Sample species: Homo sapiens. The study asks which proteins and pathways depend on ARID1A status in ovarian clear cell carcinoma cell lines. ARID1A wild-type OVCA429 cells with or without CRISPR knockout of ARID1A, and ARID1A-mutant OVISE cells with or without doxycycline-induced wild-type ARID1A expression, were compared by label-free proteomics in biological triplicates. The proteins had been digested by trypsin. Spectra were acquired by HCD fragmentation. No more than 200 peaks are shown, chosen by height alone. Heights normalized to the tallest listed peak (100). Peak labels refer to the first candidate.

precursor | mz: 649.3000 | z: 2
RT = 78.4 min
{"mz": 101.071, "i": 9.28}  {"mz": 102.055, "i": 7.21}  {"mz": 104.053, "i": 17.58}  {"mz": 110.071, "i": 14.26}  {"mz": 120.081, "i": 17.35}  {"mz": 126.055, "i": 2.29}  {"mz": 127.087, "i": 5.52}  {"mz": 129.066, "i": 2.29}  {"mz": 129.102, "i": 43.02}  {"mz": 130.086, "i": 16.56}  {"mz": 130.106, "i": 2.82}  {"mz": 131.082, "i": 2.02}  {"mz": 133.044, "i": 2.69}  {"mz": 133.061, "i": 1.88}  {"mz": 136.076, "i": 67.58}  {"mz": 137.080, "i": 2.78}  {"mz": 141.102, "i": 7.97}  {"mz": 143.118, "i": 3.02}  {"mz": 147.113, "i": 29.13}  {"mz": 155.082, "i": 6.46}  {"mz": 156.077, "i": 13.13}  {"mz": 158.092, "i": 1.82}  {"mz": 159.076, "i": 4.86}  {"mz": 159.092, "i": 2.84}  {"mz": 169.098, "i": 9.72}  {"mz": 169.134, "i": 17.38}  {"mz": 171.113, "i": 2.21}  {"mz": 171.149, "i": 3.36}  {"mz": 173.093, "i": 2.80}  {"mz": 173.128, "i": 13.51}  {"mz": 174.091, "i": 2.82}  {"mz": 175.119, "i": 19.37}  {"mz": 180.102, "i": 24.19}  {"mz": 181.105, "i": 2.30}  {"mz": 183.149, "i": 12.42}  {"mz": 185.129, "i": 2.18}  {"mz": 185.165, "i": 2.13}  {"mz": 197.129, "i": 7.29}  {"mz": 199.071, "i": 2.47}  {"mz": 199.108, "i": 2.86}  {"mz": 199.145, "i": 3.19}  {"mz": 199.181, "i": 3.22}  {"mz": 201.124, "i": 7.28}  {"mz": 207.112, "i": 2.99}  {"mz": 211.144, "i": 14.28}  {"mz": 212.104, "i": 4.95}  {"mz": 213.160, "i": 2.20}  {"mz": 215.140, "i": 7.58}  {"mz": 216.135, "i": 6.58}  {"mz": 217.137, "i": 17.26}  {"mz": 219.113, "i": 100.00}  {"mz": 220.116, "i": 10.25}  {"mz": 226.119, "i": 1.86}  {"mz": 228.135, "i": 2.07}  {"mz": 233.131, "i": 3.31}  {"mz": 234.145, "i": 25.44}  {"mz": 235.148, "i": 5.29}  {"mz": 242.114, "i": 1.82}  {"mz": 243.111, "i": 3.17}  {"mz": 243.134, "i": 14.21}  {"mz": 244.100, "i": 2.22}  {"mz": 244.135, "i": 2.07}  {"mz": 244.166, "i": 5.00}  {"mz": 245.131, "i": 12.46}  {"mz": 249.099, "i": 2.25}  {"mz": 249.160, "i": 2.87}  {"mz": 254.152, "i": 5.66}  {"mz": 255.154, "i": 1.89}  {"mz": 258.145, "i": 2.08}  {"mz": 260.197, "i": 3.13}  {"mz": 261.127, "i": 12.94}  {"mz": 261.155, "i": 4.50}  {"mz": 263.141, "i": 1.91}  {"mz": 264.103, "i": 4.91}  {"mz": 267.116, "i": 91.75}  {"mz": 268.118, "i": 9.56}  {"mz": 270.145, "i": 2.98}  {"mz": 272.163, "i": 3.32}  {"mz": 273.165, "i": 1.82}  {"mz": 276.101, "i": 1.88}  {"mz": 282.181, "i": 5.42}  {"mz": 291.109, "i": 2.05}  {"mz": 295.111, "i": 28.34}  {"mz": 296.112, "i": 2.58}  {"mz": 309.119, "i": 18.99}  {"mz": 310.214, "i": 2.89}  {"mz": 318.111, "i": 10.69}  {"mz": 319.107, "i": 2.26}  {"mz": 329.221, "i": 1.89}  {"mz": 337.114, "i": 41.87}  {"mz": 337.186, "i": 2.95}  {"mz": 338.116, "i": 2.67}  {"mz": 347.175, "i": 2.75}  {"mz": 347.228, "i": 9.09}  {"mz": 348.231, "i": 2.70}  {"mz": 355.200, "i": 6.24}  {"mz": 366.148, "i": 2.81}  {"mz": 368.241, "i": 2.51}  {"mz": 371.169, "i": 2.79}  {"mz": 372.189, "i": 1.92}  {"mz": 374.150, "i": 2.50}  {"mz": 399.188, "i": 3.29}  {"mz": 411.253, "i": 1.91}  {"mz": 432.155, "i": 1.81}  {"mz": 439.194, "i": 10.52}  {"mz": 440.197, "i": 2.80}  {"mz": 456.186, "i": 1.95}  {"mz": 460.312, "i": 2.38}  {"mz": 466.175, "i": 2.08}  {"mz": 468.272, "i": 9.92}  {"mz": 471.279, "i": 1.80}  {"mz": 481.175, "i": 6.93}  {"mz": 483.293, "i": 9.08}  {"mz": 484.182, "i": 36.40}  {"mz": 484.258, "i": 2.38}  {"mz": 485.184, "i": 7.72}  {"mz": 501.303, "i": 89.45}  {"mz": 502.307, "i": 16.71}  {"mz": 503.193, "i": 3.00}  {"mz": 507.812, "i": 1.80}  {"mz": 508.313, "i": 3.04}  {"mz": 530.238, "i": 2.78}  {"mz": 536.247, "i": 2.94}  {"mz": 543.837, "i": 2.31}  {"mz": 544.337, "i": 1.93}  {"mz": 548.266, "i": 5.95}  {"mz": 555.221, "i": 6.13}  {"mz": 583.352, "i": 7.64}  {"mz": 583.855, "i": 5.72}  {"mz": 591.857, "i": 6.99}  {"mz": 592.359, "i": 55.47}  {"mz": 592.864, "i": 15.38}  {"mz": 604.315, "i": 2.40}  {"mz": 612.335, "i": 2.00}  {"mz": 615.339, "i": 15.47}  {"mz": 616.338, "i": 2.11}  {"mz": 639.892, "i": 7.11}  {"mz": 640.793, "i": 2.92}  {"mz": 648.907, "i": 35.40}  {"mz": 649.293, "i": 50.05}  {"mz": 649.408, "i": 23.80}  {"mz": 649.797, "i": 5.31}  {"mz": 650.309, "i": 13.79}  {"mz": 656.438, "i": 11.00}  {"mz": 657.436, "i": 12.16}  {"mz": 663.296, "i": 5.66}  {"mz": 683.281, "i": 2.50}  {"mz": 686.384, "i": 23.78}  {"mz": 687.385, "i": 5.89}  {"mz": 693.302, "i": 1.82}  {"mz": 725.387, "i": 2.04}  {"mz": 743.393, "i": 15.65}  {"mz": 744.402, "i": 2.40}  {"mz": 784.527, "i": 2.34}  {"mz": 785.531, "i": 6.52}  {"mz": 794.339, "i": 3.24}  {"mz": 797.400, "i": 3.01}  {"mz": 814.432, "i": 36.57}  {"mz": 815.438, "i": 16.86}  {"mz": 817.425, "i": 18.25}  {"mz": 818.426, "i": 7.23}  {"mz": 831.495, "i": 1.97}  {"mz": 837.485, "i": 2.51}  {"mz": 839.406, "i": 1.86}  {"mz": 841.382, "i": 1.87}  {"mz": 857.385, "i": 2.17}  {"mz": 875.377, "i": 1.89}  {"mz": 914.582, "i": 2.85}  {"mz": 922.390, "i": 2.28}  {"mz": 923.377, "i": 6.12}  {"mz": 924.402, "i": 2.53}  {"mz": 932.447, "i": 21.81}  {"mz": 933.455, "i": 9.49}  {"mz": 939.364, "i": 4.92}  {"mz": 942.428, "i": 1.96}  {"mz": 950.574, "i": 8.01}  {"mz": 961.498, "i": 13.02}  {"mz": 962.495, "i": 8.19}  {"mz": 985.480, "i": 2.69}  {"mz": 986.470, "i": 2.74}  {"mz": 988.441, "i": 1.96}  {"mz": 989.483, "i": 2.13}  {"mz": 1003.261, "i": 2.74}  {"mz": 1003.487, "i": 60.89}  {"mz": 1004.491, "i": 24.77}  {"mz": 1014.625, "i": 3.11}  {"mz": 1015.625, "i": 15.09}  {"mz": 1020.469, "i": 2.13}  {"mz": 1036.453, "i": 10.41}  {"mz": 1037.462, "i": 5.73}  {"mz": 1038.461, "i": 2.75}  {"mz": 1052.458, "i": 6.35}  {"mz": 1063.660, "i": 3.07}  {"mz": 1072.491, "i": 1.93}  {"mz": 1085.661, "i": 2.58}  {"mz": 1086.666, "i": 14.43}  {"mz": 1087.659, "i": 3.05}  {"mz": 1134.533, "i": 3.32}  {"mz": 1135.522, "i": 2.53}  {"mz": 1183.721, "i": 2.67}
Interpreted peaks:
ion	m/z
y1 +K	147.113
y2 +L	260.197
y3 +S	347.228
y5 +PG	501.303
y7 +GQ	686.384
y8 +M	817.425
y9 +D	932.447
y10 +A	1003.487
y11 +M	1134.533
b2 +YM	295.111
b3 +A	366.148
b4 +D	481.175
y1-H2O	129.102
y1-NH3	130.086
y3-H2O	329.221
y5-H2O	483.293
y6-NH3	612.335
y10-H2O	985.480
y10-NH3	986.470
a2	267.116
internal PGS	242.114
internal GSL	258.145
internal MAD	318.111
internal PGSL	355.200
internal DMGQ	432.155
imm. Q	101.071
imm. M	104.053
imm. Y	136.076
y1-H2O 13C	130.106
imm. Y 13C	137.080
a2 13C	268.118
b2 13C	296.112
y3 13C	348.231
y5 13C	502.307
y7 13C	687.385
y8 13C	818.426
y9 13C	933.455
y10 13C	1004.491
Assignment: YMADMGQPGSLK, very high, 99%
Formula: C55H88N14O18S2; Precursor error: +0.9 ppm; Bond coverage: 9 of 11; Protein match: Mucin-16 (MUC16, Q8WXI7); Location: 13937-13948; Measured neutral mass: 1296.585 Da; Residues the ladder does not order: G6-Q7, P8-G9